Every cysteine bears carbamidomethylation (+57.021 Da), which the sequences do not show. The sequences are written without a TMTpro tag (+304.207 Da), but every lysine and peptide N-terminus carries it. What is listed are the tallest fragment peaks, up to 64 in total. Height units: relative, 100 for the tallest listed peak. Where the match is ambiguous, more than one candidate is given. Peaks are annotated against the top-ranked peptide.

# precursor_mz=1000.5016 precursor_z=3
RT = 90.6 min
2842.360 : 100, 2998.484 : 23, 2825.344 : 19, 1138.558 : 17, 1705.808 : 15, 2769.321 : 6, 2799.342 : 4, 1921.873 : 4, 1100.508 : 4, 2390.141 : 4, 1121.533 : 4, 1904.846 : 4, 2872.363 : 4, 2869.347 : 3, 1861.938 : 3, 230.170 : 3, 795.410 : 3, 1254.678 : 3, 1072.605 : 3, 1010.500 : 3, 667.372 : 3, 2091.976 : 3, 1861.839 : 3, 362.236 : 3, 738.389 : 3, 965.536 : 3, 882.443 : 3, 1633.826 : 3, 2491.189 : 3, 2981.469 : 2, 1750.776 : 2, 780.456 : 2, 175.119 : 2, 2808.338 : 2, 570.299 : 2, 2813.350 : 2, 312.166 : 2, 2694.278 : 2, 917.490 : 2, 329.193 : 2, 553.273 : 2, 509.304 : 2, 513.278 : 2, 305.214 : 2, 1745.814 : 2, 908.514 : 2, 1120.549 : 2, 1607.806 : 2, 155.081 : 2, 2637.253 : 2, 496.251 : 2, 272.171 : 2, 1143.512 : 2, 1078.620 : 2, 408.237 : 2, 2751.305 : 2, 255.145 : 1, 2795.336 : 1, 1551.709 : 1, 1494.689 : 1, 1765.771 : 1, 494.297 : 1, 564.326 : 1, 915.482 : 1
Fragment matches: none
Rank 1: no confident match
Measured neutral mass: 2998.483 Da

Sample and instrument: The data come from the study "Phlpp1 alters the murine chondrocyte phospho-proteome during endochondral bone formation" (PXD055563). Organism: Mus musculus. Conditions of this sample: material: chondrocytes; extract: total protein (unenriched); fraction: 08. The proteins underwent trypsin digestion. Instrument: Orbitrap Fusion Lumos.